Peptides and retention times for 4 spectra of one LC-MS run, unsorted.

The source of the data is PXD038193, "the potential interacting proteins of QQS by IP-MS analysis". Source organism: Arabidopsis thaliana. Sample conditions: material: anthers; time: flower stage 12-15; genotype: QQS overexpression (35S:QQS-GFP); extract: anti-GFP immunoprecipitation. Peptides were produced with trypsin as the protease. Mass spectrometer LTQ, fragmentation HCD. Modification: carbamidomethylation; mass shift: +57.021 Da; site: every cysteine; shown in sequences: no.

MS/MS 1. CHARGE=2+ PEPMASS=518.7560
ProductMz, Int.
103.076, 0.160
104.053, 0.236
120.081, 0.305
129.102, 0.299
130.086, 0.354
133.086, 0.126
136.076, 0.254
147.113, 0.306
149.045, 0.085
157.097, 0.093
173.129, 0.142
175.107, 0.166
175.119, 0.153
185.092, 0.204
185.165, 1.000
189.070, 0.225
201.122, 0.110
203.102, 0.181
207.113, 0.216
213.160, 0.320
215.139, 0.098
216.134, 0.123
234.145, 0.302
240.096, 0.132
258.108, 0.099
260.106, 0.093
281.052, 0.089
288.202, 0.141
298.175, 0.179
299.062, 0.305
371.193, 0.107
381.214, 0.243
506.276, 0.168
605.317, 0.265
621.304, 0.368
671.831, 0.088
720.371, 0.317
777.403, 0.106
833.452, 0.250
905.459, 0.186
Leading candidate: MGATAPFWR (99%)
Peak annotations:
* 104.05 = immonium M
* 120.08 = immonium F
* 175.12 = y1+
* 189.07 = b2+
* 260.11 = b3+
* 605.32 = y4+
* 777.40 = y6+
* 905.46 = y8+
Probable co-eluting peptide: TTLVDSMLR (2+, m/z 518.28): b2+ 203.10, y2+ 288.20, y4+ 506.28, y5+ 621.30, y6+ 720.37, y7+ 833.45
Recorded at 35.0 min

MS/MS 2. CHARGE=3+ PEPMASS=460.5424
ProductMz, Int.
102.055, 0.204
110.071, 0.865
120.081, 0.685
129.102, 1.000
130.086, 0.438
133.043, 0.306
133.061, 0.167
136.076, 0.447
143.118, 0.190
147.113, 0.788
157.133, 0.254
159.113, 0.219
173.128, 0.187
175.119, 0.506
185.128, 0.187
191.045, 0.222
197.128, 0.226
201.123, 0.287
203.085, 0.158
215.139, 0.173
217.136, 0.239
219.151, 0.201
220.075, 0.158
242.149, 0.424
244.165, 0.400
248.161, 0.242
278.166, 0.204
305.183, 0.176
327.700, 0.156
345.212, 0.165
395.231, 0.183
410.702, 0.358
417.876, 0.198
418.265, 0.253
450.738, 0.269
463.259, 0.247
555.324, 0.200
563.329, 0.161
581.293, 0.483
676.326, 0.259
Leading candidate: M(+15.99)M(+15.99)CAAEVHLGTK (99%)
Peak annotations:
* 102.06 = immonium E
* 110.07 = immonium H
* 129.10 = y1-H2O+
* 130.09 = y1-NH3+
* 133.04 = immonium C(cam)
* 147.11 = y1+
* 201.12 = y4-NH3++
* 248.16 = y2+
* 278.17 = y5++
* 305.18 = y3+
* 327.70 = y6++
* 418.27 = y4+
* 463.26 = y9++
* 555.32 = y5+
Recorded at 13.4 min

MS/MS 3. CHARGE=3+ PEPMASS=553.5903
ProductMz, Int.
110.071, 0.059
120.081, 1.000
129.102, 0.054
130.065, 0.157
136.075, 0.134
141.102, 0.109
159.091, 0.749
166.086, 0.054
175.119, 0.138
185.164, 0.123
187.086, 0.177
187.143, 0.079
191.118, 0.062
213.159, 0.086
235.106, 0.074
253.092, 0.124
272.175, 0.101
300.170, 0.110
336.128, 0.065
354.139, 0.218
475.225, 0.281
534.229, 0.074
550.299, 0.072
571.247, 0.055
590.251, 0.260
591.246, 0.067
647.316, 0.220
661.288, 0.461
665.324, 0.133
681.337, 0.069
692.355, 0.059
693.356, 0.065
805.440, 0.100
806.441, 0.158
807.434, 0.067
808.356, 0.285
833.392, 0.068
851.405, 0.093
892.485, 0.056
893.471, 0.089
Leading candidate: DHTPTLWFADNGER (99%)
Peak annotations:
* 110.07 = immonium H
* 120.08 = immonium F
* 159.09 = immonium W
* 175.12 = y1+
* 253.09 = b2+
* 272.18 = internal LW-CO
* 300.17 = internal LW
* 336.13 = b3-H2O+
* 354.14 = b3+
* 475.23 = y4+
* 534.23 = b5-H2O+
* 590.25 = y5+
* 647.32 = b6-H2O+
* 661.29 = y6+
* 665.32 = b6+
* 808.36 = y7+
* 833.39 = b7-H2O+
* 851.41 = b7+
Recorded at 39.1 min

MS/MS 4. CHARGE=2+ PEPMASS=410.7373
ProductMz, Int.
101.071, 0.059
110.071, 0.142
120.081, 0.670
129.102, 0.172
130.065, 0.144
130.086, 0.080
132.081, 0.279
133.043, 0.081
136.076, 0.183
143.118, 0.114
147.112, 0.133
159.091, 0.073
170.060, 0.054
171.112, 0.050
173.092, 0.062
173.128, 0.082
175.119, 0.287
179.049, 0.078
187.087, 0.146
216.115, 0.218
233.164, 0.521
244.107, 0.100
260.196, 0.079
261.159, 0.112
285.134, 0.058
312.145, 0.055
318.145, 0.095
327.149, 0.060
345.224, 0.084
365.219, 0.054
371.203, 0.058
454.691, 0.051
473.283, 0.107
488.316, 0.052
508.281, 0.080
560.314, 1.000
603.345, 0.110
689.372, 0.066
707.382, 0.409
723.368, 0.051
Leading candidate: IFSQVAR (98%)
Peak annotations:
* 101.07 = immonium Q
* 120.08 = immonium F
* 143.12 = internal VA-CO
* 171.11 = internal VA
* 175.12 = y1+
* 233.16 = a2+
* 261.16 = b2+
* 345.22 = y3+
* 473.28 = y4+
* 560.31 = y5+
* 689.37 = y6-H2O+
* 707.38 = y6+
Recorded at 14.3 min